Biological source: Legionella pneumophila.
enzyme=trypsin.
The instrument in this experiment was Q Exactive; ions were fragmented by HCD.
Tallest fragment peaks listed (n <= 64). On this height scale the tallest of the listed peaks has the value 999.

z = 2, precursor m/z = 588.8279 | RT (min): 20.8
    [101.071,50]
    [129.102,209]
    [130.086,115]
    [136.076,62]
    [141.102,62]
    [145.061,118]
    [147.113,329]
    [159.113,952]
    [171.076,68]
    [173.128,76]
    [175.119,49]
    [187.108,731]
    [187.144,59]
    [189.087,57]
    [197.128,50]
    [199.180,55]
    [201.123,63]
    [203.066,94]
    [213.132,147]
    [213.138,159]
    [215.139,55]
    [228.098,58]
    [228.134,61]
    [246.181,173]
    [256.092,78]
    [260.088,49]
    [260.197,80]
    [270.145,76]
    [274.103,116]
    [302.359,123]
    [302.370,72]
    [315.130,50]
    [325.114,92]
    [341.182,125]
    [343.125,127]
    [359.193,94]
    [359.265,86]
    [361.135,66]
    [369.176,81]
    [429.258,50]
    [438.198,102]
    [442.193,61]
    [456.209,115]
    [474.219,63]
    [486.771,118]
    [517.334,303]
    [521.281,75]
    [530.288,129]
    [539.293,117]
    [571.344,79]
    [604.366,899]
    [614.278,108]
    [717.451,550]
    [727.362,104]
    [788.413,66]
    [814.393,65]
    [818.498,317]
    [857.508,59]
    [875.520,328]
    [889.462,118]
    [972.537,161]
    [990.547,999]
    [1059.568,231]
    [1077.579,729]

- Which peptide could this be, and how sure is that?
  {"VSN(+0.98)GTLSGTIVK": "99%"}

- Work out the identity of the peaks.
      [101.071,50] ?
    [129.102,209] y1-H2O+
    [130.086,115] y1-NH3+
    [136.076,62] ?
    [141.102,62] ?
    [145.061,118] internal SG
    [147.113,329] y1+
    [159.113,952] a2+
    [171.076,68] ?
    [173.128,76] internal LS-CO
    [175.119,49] ?
    [187.108,731] b2+
    [187.144,59] internal TL-CO
    [189.087,57] ?
    [197.128,50] internal TL-H2O
    [199.180,55] ?
    [201.123,63] internal LS
    [203.066,94] internal SN(+0.98)
    [213.132,147] ?
    [213.138,159] ?
    [215.139,55] internal TL
    [228.098,58] ?
    [228.134,61] ?
    [246.181,173] y2+
    [256.092,78] internal N(+0.98)GT-H2O
    [260.088,49] internal SN(+0.98)G
    [260.197,80] ?
    [270.145,76] ?
    [274.103,116] internal N(+0.98)GT
    [302.359,123] ?
    [302.370,72] ?
    [315.130,50] ?
    [325.114,92] ?
    [341.182,125] ?
    [343.125,127] ?
    [359.193,94] internal GTLS
    [359.265,86] y3+
    [361.135,66] internal SN(+0.98)GT
    [369.176,81] ?
    [429.258,50] y9-H2O++
    [438.198,102] ?
    [442.193,61] b5-H2O+
    [456.209,115] ?
    [474.219,63] ?
    [486.771,118] y10-H2O++
    [517.334,303] y5+
    [521.281,75] ?
    [530.288,129] y11-H2O++
    [539.293,117] y11++
    [571.344,79] ?
    [604.366,899] y6+
    [614.278,108] ?
    [717.451,550] y7+
    [727.362,104] ?
    [788.413,66] ?
    [814.393,65] ?
    [818.498,317] y8+
    [857.508,59] y9-H2O+
    [875.520,328] y9+
    [889.462,118] ?
    [972.537,161] y10-H2O+
    [990.547,999] y10+
    [1059.568,231] y11-H2O+
    [1077.579,729] y11+

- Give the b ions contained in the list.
  b2.

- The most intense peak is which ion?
  Peak m/z 990.547 -> y10+: the last 10 residues (NGTLSGTIVK), charge 1+.

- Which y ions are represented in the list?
  y1, y2, y3, y5, y6, y7, y8, y9, y10 and y11.